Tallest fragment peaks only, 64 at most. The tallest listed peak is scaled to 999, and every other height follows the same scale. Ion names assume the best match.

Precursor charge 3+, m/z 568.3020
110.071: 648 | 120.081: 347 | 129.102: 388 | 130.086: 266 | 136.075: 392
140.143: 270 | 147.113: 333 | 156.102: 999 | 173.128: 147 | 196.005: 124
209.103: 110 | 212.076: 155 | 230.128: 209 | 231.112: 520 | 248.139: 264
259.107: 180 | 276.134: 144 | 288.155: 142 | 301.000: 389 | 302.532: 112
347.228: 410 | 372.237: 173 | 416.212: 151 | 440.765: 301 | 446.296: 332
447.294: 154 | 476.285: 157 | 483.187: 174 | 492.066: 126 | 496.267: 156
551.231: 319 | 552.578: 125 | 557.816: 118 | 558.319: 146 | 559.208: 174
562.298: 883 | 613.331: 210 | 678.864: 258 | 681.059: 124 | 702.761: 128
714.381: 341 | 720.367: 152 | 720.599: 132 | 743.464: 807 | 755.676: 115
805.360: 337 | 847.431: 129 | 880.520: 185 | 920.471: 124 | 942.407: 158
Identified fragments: y1 +K = 147.113, y2 +K[Lactyl] = 347.228, y3 +V = 446.296, y6 +PTV = 743.464, y6++ = 372.237, y7 +H = 880.520, y7++ = 440.765, y8++ +A = 476.285, y9++ +Y = 557.816, y11++ +NQ = 678.864, y12++ +A = 714.381, b2 +QF = 276.134, y1-H2O = 129.102, y1-NH3 = 130.086, y10-NH3++ = 613.331, b2-NH3 = 259.107, b7-H2O = 805.360, a2 = 248.139, p-H2O+++ = 562.298, internal-AH = 209.103, immonium H = 110.071, immonium F = 120.081, immonium Y = 136.075, y9++ iso1 = 558.319
Ranked matches:
1) QFANQYAHPTVVK[Lactyl]K 90%
Modifications: lactylation on K13; Chemical formula: C78H119N21O22; Precursor error: +0.2 ppm; Explained intensity: 58%; Backbone bonds with an ion: 9 of 13; Specificity: one end was not made by the enzyme; Order not shown by the fragments: Q1-F2, N4-Q5, P9-V11

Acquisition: Sample species: Frankliniella sp. BIOUG14947-G11. The sample: material: whole insect; extract: anti-lactyllysine immunoaffinity enrichment. Proteolytic enzyme: trypsin. Measured on Q Exactive HF (HCD).